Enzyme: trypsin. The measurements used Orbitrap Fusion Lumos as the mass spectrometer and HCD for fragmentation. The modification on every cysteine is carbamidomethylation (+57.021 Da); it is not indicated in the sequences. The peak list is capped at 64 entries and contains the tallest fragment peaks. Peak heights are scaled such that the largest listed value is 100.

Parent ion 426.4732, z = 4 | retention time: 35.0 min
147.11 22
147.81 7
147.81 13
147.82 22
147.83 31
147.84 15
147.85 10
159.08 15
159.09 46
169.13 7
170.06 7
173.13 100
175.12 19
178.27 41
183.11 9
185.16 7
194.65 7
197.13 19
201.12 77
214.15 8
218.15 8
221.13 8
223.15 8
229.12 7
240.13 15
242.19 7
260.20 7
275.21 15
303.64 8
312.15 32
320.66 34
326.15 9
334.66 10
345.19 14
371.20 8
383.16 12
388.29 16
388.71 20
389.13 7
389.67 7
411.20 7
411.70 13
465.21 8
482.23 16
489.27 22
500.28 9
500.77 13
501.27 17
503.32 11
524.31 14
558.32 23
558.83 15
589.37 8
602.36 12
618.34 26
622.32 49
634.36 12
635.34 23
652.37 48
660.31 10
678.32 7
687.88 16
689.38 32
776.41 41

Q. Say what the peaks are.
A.
147.11	y1
159.09	imm W
194.65	y3++
240.13	b2-H2O
275.21	y2
334.66	b5-H2O++
345.19	y6++
371.20	int(KNQ)
388.29	y3
388.71	y7++
389.13	int(SADD)
482.23	b4-H2O
500.28	y9-H2O++
500.77	y9-NH3++
503.32	y4
618.34	y5
689.38	y6
776.41	y7

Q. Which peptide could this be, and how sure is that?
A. EKNQWQLSADDLKK
How sure: firm, 99%
Lower-ranked matches: none found

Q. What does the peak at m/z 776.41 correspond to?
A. m/z 776.41 = y7; the last 7 residues (SADDLKK), charge 1+.